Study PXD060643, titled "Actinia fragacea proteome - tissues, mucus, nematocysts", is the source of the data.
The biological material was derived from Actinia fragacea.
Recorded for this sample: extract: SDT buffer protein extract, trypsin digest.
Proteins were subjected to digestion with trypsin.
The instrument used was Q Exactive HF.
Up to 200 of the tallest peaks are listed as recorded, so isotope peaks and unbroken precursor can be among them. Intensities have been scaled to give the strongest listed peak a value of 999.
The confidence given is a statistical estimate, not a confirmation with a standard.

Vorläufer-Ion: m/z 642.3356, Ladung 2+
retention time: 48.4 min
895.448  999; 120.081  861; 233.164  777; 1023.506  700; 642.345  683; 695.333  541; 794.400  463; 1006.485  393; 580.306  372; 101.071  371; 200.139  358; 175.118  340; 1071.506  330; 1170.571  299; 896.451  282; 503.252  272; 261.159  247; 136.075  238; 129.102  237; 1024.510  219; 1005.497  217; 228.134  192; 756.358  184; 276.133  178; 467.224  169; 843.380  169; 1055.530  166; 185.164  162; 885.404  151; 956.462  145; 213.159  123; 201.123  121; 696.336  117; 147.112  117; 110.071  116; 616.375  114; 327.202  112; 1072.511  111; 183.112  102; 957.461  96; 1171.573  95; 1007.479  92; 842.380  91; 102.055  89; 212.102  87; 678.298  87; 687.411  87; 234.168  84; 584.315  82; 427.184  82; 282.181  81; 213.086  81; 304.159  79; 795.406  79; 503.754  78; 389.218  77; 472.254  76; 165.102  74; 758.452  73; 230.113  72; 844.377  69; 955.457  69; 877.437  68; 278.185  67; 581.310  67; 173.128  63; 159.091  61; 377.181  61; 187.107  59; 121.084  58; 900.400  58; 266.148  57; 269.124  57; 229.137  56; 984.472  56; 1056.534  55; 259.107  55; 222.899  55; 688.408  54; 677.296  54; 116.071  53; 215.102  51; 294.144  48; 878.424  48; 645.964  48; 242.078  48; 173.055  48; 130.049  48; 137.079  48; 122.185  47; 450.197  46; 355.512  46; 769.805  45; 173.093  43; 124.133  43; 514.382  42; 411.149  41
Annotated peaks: 175.118 -> y1 +R; 304.159 -> y2 +E; 467.224 -> y3 +Y; 580.306 -> y4 +L; 695.333 -> y5 +D; 794.400 -> y6 +V; 895.448 -> y7 +T; 1023.506 -> y8 +Q; 1170.571 -> y9 +F; 261.159 -> b2 +IF; 389.218 -> b3 +Q; 450.197 -> y3-17; 877.437 -> y7-18; 878.424 -> y7-17; 1005.497 -> y8-18; 1006.485 -> y8-17; 503.252 -> y8-18^2; 472.254 -> b4-18; 233.164 -> a2; 173.128 -> internal TV-28; 183.112 -> internal TV-18; 187.107 -> internal VD-28; 201.123 -> internal TV; 212.102 -> internal QT-18; 215.102 -> internal VD; 230.113 -> internal QT; 276.133 -> internal FQ; 377.181 -> internal FQT; 101.071 -> imm Q; 102.055 -> imm E; 120.081 -> imm F; 136.075 -> imm Y; 121.084 -> imm F 13C; 137.079 -> imm Y 13C; 234.168 -> a2 13C; 503.754 -> y8-18^2 13C; 581.310 -> y4 13C; 696.336 -> y5 13C; 795.406 -> y6 13C; 896.451 -> y7 13C; 1024.510 -> y8 13C; 1171.573 -> y9 13C
Potential peptides:
#1 IFQTVDLYER - near certain
Modifications: none
Theoretical neutral mass: 1282.6558 Da
Matched intensity: 62%
Bonds covered: 9 of 9
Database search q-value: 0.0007
Neutral mass: 1282.657 Da
Cleavage: one end was not made by the enzyme
Order not fixed by the main ion series: none